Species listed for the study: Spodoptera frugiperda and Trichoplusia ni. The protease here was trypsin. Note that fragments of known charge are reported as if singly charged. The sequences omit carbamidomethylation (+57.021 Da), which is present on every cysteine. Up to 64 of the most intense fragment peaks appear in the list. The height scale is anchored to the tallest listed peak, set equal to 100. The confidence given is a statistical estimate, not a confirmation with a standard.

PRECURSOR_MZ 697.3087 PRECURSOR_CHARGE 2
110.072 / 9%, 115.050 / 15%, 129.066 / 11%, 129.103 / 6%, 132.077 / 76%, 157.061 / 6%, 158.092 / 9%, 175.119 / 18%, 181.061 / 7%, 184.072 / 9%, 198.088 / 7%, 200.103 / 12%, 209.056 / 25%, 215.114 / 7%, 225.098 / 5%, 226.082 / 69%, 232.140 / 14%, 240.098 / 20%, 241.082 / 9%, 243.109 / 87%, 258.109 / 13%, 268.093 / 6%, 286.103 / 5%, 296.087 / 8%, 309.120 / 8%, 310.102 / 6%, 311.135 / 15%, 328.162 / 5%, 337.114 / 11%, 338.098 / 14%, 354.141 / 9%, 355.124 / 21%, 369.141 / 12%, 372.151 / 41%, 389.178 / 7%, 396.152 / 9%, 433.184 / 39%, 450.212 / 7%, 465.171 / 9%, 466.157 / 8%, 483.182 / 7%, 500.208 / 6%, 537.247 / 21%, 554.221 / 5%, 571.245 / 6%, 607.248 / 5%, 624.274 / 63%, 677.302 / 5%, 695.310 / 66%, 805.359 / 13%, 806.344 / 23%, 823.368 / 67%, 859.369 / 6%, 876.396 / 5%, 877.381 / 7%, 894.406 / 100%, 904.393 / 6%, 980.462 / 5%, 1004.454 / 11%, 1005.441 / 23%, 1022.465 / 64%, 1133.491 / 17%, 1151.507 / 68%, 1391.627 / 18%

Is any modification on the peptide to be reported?
Modified: yes (dioxidation on W10).

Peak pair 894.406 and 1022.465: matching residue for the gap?
Difference 128.059, in line with glutamine (Q) (residue mass 128.059).

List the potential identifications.
NQEQAQASSW(diox)GR
Est. probability: 0.90
Other candidates: none close

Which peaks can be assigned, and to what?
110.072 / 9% ?, 115.050 / 15% ?, 129.066 / 11% ?, 129.103 / 6% ?, 132.077 / 76% ?, 157.061 / 6% ?, 158.092 / 9% y1-NH3, 175.119 / 18% y1, 181.061 / 7% ?, 184.072 / 9% ?, 198.088 / 7% ?, 200.103 / 12% QA internal, 209.056 / 25% ?, 215.114 / 7% a2, 225.098 / 5% b2-H2O, 226.082 / 69% b2-NH3, 232.140 / 14% y2, 240.098 / 20% QE-H2O internal, 241.082 / 9% ?, 243.109 / 87% b2, 258.109 / 13% QE internal, 268.093 / 6% ?, 286.103 / 5% ?, 296.087 / 8% ?, 309.120 / 8% ?, 310.102 / 6% ?, 311.135 / 15% ?, 328.162 / 5% QAQ internal, 337.114 / 11% ?, 338.098 / 14% ?, 354.141 / 9% b3-H2O, 355.124 / 21% b3-NH3, 369.141 / 12% ?, 372.151 / 41% b3, 389.178 / 7% ?, 396.152 / 9% ?, 433.184 / 39% y3-NH3, 450.212 / 7% y3, 465.171 / 9% ?, 466.157 / 8% ?, 483.182 / 7% b4-NH3, 500.208 / 6% b4, 537.247 / 21% y4, 554.221 / 5% b5-NH3, 571.245 / 6% b5, 607.248 / 5% y5-NH3, 624.274 / 63% y5, 677.302 / 5% y6-H2O, 695.310 / 66% y6, 805.359 / 13% y7-H2O, 806.344 / 23% y7-NH3, 823.368 / 67% y7, 859.369 / 6% ?, 876.396 / 5% y8-H2O, 877.381 / 7% y8-NH3, 894.406 / 100% y8, 904.393 / 6% ?, 980.462 / 5% ?, 1004.454 / 11% y9-H2O, 1005.441 / 23% y9-NH3, 1022.465 / 64% y9, 1133.491 / 17% y10-H2O, 1151.507 / 68% y10, 1391.627 / 18% ?